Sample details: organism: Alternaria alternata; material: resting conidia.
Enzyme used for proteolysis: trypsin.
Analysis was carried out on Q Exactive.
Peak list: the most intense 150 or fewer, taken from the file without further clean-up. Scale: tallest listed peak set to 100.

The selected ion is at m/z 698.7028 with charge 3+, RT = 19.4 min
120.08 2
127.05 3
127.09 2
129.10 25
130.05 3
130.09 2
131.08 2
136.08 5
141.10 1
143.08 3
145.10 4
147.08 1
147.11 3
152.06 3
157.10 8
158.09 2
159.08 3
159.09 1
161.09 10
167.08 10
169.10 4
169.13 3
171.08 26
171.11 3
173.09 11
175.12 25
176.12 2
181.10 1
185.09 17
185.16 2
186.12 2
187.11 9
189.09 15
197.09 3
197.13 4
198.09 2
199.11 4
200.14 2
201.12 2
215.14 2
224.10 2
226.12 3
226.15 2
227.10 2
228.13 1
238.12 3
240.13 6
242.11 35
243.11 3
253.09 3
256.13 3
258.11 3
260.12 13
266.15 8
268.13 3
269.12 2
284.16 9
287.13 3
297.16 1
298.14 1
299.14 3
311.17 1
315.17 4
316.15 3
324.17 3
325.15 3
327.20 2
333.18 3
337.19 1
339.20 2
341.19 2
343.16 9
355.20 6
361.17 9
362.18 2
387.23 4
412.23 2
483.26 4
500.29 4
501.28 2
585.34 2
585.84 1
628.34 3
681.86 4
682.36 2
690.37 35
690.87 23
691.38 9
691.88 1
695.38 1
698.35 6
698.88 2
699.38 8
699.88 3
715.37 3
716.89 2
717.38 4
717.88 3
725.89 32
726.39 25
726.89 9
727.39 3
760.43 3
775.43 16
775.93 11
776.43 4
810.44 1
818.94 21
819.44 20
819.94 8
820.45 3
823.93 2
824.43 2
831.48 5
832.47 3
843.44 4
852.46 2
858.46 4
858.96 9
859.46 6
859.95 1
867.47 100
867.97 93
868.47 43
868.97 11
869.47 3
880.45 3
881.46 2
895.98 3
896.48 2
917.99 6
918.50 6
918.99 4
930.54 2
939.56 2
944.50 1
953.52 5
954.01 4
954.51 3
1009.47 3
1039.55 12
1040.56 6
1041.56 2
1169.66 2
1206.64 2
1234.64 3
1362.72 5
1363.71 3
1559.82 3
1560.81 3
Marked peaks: 131.08 = internal SA-CO, 141.10 = internal AP-CO, 145.10 = internal AT-CO, 157.10 = internal PS-CO, 158.09 = y(1)-NH3, 159.08 = internal SA, 161.09 = a(2), 167.08 = internal PS-H2O, 169.10 = internal AP, 169.13 = internal PV-CO, 171.08 = b(2)-H2O, 171.11 = internal VA, 173.09 = internal AT, 175.12 = y(1), 176.12 = y(1) isotope, 181.10 = internal TP-H2O, 185.09 = internal PS, 187.11 = internal SV, 189.09 = b(2), 197.13 = internal PV, 199.11 = internal TP, 200.14 = internal VQ-CO, 226.12 = internal GAP, 228.13 = internal VQ, 238.12 = internal APS-H2O, 242.11 = b(3)-H2O, 256.13 = internal APS, 260.12 = b(3), 266.15 = internal PSV-H2O, 284.16 = internal PSV, 287.13 = y(2)-NH3, 297.16 = internal VQS-H2O, 315.17 = internal VQS, 333.18 = a(4), 343.16 = b(4)-H2O, 355.20 = internal PSVA, 361.17 = b(4), 362.18 = b(4) isotope, 483.26 = y(4)-NH3, 500.29 = y(4), 501.28 = y(4) isotope, 628.34 = y(6), 681.86 = b(14)-NH3²⁺, 682.36 = b(14)-NH3²⁺ isotope, 690.37 = b(14)²⁺, 690.87 = b(14)²⁺ isotope, 691.38 = b(14)²⁺ 2nd isotope, 691.88 = b(14)²⁺ 3rd isotope, 715.37 = b(8), 716.89 = y(14)-H2O²⁺, 717.38 = y(14)-NH3²⁺, 717.88 = y(14)-NH3²⁺ isotope, 725.89 = y(14)²⁺, 726.39 = y(14)²⁺ isotope, 726.89 = y(14)²⁺ 2nd isotope, 727.39 = y(14)²⁺ 3rd isotope, 775.43 = y(15)²⁺, 775.93 = y(15)²⁺ isotope, 776.43 = y(15)²⁺ 2nd isotope, 810.44 = y(16)-NH3²⁺, 818.94 = y(16)²⁺, 819.44 = y(16)²⁺ isotope, 819.94 = y(16)²⁺ 2nd isotope, 820.45 = y(16)²⁺ 3rd isotope, 843.44 = y(8), 858.46 = y(17)-H2O²⁺, 858.96 = y(17)-NH3²⁺, 859.46 = y(17)-NH3²⁺ isotope, 867.47 = y(17)²⁺, 867.97 = y(17)²⁺ isotope, 868.47 = y(17)²⁺ 2nd isotope, 868.97 = y(17)²⁺ 3rd isotope, 895.98 = b(19)²⁺, 896.48 = b(19)²⁺ isotope, 917.99 = y(18)²⁺, 918.50 = y(18)²⁺ isotope, 944.50 = y(19)-H2O²⁺, 953.52 = y(19)²⁺, 954.01 = y(19)²⁺ isotope, 954.51 = y(19)²⁺ 2nd isotope, 1039.55 = y(10), 1040.56 = y(10) isotope, 1041.56 = y(10) 2nd isotope, 1234.64 = b(13)-NH3, 1362.72 = b(14)-NH3, 1363.71 = b(14)-NH3 isotope
What it could be:
1. TSATPSVAPSRPVQSGAPVER (99%)
PTMs: none | Formula: C88H148N28O31 | Theoretical neutral mass: 2093.0865 Da | Error: +0.0 ppm | Measured neutral mass: 2093.087 Da | Specificity: one end was not made by the enzyme